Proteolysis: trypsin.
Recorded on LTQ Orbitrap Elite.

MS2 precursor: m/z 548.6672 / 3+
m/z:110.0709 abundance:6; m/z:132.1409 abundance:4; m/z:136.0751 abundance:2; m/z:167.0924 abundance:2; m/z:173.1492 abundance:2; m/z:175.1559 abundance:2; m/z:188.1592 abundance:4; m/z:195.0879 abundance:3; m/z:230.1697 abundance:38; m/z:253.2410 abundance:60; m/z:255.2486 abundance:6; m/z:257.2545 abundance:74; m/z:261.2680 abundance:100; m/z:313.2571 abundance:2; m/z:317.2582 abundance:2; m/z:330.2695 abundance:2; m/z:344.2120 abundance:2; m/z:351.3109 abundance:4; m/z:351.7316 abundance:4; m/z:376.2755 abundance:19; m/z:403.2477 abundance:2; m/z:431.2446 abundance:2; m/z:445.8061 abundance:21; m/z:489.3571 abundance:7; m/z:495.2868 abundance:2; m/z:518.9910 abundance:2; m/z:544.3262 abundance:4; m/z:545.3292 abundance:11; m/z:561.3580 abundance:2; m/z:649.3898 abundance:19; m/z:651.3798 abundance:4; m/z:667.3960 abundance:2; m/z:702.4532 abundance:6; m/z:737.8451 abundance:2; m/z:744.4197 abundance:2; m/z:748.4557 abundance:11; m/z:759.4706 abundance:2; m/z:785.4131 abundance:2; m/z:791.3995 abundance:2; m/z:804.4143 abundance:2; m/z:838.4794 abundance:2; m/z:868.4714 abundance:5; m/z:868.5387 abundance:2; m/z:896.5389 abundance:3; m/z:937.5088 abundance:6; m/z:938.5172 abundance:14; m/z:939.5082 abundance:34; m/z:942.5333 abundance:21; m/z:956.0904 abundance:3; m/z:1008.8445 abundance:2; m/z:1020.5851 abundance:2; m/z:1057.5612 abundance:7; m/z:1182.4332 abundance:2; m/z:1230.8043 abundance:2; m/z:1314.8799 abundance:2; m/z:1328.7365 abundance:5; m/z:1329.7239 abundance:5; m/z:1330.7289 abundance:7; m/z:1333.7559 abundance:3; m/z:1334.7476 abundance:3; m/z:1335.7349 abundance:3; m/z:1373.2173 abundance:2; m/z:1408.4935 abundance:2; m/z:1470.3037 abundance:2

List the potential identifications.
[+229.1629]-K[+229.1629]N[+0.9840]GHVC[+57.0215]IK[+229.1629], probability 0.99

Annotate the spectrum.
cleaved tag at 230.1697; y(6) at 942.5333; y(3) at 649.3898; y(1) at 376.2755; y(4) at 748.4557; y(7) at 1057.5612; y(2) at 489.3571; b(2) at 702.4532; imm H at 110.0709; b(2)^2 at 351.7316; b(4) at 896.5389; b(3) at 759.4706; a(4) at 868.5387